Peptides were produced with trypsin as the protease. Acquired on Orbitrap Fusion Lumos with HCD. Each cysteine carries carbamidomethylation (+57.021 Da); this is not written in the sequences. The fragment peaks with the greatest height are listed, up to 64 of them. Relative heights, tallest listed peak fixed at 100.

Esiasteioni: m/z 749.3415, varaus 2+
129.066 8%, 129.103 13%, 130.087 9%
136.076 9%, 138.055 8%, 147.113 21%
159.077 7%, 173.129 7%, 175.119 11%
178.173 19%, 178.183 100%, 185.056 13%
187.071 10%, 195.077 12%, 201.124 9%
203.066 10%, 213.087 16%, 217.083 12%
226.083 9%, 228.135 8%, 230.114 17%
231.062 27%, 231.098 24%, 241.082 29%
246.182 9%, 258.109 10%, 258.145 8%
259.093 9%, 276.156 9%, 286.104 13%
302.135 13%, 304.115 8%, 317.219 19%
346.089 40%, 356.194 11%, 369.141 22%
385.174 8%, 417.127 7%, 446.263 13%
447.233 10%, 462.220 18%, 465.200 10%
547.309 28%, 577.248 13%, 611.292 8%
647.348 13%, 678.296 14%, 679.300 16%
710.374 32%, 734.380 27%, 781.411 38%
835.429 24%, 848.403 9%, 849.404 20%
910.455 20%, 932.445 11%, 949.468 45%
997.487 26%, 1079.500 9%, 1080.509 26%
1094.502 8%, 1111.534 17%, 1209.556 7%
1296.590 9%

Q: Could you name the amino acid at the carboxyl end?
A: K, that is, lysine.

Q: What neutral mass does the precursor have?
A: 1496.668 Da, i.e. (m/z − 1.00728) × 2.

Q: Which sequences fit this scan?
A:
#1 EEQNSEAYTEAVK (0.99)

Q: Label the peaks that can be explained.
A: {"147.113": "y1", "246.182": "y2", "317.219": "y3", "446.263": "y4", "547.309": "y5", "710.374": "y6", "781.411": "y7", "910.455": "y8", "997.487": "y9", "1111.534": "y10", "259.093": "b2", "129.103": "y1-H2O", "130.087": "y1-NH3", "1094.502": "y10-NH3", "611.292": "y11-H2O++", "241.082": "b2-H2O", "369.141": "b3-H2O", "231.098": "a2", "302.135": "int(TEA)", "465.200": "int(EAYT)", "136.076": "Imm-Y"}

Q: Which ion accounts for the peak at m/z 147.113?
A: At m/z 147.113: y1, corresponding to the last residue (K), charge 1+.

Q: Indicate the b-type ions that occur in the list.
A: b2.

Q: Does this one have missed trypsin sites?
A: No missed sites.